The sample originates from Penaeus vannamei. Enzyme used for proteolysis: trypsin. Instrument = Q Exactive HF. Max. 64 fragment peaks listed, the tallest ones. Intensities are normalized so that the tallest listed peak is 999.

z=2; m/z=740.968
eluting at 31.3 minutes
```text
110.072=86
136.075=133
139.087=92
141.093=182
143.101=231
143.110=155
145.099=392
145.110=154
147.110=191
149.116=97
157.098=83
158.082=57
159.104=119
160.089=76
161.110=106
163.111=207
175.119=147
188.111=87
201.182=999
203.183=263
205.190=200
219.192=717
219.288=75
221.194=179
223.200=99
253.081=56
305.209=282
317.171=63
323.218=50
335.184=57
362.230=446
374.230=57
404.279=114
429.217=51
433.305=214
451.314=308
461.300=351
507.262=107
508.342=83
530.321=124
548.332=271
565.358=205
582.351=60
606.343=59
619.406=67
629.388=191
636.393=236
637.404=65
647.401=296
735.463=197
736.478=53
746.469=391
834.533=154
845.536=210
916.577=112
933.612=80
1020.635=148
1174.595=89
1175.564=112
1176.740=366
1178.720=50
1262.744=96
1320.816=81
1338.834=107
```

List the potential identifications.
[iTRAQ8plex]-GVSVVVAGGK[iTRAQ8plex], probability 99%

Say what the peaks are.
451.314  y1 +K[iTRAQ8plex]
508.342  y2 +G
565.358  y3 +G
636.393  y4 +A
735.463  y5 +V
834.533  y6 +V
933.612  y7 +V
1020.635  y8 +S
362.230  b1 +[iTRAQ8plex]-G
461.300  b2 +V
548.332  b3 +S
647.401  b4 +V
746.469  b5 +V
845.536  b6 +V
916.577  b7 +A
530.321  b3-H2O
629.388  b4-H2O
433.305  a2
619.406  a4
305.209  tag ion